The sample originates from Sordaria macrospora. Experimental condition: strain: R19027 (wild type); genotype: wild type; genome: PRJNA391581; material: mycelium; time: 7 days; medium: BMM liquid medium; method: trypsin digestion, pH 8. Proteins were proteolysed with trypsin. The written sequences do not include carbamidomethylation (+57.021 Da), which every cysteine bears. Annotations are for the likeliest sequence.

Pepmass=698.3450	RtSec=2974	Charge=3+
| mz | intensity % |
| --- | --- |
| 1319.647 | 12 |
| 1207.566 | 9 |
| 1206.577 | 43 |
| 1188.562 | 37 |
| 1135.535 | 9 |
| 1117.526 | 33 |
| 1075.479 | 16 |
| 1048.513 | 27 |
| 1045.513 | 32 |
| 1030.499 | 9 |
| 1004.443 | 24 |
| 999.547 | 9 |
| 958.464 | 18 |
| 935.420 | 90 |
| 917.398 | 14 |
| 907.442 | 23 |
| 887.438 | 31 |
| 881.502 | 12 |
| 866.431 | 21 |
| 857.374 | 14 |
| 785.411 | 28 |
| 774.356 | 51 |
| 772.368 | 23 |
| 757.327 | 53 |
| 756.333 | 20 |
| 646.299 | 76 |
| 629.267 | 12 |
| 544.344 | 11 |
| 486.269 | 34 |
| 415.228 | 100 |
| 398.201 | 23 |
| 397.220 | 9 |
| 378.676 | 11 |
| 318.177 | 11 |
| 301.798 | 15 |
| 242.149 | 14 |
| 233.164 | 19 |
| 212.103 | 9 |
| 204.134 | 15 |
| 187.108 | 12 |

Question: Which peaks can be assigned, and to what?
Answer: y2 +GK 204.134 | y3 +N 318.177 | y4 +P 415.228 | y5 +A 486.269 | y6 +C 646.299 | y7 +Q 774.356 | y8 +L 887.438 | y9 +A 958.464 | y10 +S 1045.513 | b7 772.368 | b8 +Y 935.420 | b9 +I 1048.513 | b10 +S 1135.535 | b11 +A 1206.577 | b12 +L 1319.647 | y2-NH3 187.108 | y4-H2O 397.220 | y4-NH3 398.201 | y6-NH3 629.267 | y7-NH3 757.327 | b8-H2O 917.398 | b9-H2O 1030.499 | b10-H2O 1117.526 | b11-H2O 1188.562 | a2 233.164 | int. PN 212.103 | int. LQ 242.149

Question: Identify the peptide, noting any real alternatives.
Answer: IFTGHTDYISALQCAPNGK - very strong

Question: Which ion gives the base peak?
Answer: The signal at m/z 415.228 corresponds to y4, namely the last 4 residues (PNGK), charge 1+.

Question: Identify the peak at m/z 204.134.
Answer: m/z 204.134 = y2; the last 2 residues (GK), charge 1+.

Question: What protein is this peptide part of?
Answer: TFIID subunit TAF5 NTD2 domain-containing protein (SMACR_04450, A0A8S8ZYJ8), residues 590 to 608.

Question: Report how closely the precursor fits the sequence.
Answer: theoretical_mz=698.3422; error=+4.0 ppm.